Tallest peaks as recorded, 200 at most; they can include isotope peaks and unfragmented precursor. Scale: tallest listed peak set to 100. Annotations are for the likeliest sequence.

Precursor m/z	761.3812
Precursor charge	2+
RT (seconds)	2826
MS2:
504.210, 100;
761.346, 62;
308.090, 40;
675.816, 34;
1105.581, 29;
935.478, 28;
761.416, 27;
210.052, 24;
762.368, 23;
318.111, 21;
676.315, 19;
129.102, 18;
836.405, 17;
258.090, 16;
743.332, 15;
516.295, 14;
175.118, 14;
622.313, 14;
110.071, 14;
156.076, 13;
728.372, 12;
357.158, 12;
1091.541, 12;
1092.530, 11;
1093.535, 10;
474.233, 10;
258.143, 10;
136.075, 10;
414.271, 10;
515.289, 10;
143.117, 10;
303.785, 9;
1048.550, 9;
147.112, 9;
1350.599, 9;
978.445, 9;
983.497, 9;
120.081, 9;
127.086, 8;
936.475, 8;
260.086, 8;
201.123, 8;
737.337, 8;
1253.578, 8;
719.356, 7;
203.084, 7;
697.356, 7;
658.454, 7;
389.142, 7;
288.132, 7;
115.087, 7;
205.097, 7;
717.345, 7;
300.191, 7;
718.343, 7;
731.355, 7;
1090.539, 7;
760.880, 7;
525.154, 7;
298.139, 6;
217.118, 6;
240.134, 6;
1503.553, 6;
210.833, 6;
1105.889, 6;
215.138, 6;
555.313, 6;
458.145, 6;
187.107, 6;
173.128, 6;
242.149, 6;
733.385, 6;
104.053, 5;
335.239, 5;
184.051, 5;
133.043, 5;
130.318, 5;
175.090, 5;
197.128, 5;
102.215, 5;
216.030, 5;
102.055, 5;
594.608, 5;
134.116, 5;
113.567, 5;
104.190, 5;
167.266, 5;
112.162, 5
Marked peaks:
175.118 → y1 +R
622.313 → y6
737.337 → y7 +D
836.405 → y8 +V
935.478 → y9 +V
1048.550 → y10 +I
1105.581 → y11 +G
203.084 → b2 +AM
318.111 → b3 +D
717.345 → y14-NH3 2+
175.090 → a2
104.053 → immonium M
936.475 → y9 isotope
First choice: AMDVGIVVDSSSSVR, 0.99
Modified residues: none | Calculated monoisotopic mass: 1520.7505 Da | Mass error: -1.7 ppm | Explained intensity: 17% | Backbone bonds with an ion: 9 of 14 | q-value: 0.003 | Protein match: Coadhesin-like (LOC116295811, A0A6P8I3W4) | Residues whose order the peaks leave open: A1-M2, S10-V14

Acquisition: The sample analysed here came from Actinia fragacea. Sample conditions: extract: SDT buffer protein extract, trypsin digest. Protease: trypsin. Fragmentation by HCD; spectra measured on Q Exactive HF.